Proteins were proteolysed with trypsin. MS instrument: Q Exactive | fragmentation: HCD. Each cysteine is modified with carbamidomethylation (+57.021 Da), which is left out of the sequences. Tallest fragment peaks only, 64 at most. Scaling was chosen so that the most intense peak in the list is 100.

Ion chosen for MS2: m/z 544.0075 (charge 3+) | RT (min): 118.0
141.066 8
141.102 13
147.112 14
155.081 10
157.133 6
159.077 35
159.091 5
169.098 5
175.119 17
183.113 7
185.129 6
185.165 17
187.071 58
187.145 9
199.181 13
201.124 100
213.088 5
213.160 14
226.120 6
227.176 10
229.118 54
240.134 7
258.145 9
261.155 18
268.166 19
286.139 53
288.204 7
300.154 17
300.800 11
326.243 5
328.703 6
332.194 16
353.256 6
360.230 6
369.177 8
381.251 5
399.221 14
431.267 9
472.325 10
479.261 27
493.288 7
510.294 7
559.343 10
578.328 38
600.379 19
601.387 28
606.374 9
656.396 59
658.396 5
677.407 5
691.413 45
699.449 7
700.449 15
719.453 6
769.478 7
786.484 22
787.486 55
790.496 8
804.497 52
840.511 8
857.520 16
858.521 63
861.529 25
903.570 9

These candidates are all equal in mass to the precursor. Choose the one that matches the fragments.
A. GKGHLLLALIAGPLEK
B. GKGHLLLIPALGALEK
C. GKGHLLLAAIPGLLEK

C, which is GKGHLLLAAIPGLLEK.

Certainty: secure
Explained peaks: [(147.11, "y1"), (169.10, "b2-17"), (226.12, "b3-17"), (258.15, "y2-18"), (328.70, "y6^2"), (360.23, "b7^2"), (431.27, "b9^2"), (493.29, "b5"), (559.34, "y5"), (606.37, "b6"), (656.40, "y6"), (719.45, "b7"), (769.48, "y7"), (790.50, "b8"), (840.51, "y8"), (861.53, "b9")]
Looks chimeric with: DLASVQALLR [z=2] - y1 175.12, b2 229.12, y2 288.20, b3 300.15, y4 472.33, y5 600.38, y6 699.45, y7 786.48, y8 857.52